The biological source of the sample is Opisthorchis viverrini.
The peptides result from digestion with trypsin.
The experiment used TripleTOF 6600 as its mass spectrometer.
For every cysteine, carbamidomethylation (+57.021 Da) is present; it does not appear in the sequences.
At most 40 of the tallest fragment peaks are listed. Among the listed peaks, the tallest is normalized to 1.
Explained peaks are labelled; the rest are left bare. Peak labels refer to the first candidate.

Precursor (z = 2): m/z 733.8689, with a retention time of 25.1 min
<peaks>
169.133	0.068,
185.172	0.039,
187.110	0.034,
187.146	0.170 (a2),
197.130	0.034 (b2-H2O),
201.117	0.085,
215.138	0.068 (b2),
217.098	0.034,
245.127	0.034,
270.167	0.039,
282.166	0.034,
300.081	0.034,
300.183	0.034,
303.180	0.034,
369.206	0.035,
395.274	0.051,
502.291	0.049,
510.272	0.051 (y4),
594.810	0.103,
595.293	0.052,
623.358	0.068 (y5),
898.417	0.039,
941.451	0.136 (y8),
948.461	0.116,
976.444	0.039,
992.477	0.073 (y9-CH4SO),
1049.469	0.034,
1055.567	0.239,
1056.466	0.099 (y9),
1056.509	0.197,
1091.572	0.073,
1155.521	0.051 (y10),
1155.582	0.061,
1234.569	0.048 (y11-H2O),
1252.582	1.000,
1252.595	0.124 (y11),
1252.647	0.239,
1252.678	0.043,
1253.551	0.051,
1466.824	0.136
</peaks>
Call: TLPVDGNM(ox)ISFTR
ID confidence: secure
Molecular formula: C63H103N17O21S; Calculated monoisotopic mass: 1465.7235 Da; Protein's organism: Opisthorchis viverrini; Measured neutral mass: 1465.723 Da; Residues the ladder does not order: T1-L2, G6-M8, S10-R13